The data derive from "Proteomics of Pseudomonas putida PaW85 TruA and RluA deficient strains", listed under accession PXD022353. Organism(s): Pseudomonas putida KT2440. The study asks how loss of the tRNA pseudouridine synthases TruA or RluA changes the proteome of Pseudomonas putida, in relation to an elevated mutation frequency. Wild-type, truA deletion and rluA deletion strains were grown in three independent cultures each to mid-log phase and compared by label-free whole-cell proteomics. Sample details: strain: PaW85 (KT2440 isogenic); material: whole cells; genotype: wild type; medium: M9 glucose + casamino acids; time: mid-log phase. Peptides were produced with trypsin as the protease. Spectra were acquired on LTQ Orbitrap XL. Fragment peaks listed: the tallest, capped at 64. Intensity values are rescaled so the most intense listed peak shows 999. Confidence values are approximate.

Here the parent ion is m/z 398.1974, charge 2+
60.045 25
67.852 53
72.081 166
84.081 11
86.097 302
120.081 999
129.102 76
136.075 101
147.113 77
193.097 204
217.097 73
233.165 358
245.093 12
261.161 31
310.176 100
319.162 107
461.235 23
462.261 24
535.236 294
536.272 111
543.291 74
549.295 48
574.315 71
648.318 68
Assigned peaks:
mz,ion
147.113,y1
319.162,y3
535.236,y5
648.318,y6
261.161,b2
129.102,y1-H2O
233.165,a2
84.081,Imm-K-NH3
86.097,Imm-L/I
120.081,Imm-F
Best candidate: FLTDGDK
Assignment confidence: 90%
Mass error: -1.0 ppm
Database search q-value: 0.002
Protein's organism: Pseudomonas putida
Neutral mass: 794.380 Da
Order not shown by the fragments: T3-D4, G5-D6